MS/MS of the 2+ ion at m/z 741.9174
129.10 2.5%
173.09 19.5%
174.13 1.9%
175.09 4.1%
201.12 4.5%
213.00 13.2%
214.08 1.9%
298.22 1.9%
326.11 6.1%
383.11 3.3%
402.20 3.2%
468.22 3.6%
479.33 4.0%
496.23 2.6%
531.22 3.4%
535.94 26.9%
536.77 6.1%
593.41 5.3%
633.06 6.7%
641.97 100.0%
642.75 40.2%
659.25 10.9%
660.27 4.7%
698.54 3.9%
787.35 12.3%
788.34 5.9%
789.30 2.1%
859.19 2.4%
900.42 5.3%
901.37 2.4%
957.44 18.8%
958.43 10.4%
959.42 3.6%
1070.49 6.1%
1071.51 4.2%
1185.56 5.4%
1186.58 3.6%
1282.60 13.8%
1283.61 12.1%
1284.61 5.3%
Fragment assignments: 641.97 = y11^2, 535.94 = y9^2, 173.09 = a2, 957.44 = y8, 1282.60 = y11, 787.35 = y6, 1283.61 = y11+i, 659.25 = y5, 958.43 = y8+i, 1070.49 = y9, 788.34 = y6+i, 1185.56 = y10, 900.42 = y7, 593.41 = y10^2, 660.27 = y5+i, 201.12 = b2, 1071.51 = y9+i, 175.09 = y1, 479.33 = y8^2, 698.54 = y12^2, 1186.58 = y10+i, 531.22 = y4, 402.20 = y3, 901.37 = y7+i, 298.22 = b3
Ranked matches:
#1 SLPDLGLKQENIR | 99%
Modifications: none | Elemental formula: C64H111N19O21 | Monoisotopic mass: 1481.8202 Da | Error: +0.0 ppm | Share of listed intensity explained: 74% | Bonds covered: 11 of 12 | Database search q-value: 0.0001 | Order not fixed by the main ion series: N11-I12

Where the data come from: Species: Xenopus laevis. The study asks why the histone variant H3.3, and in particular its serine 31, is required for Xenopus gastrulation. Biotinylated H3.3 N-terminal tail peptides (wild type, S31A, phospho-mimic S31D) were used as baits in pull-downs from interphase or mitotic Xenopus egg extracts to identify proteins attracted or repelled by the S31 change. Experimental condition: material: egg extract; extract: biotinylated H3.3 N-terminal tail peptide pull-down, streptavidin beads. Peptides were generated by digestion with trypsin. Instrument used: Orbitrap Fusion. Fragmentation used: HCD. Low-resolution MS/MS; allow 0.5 m/z on fragment masses.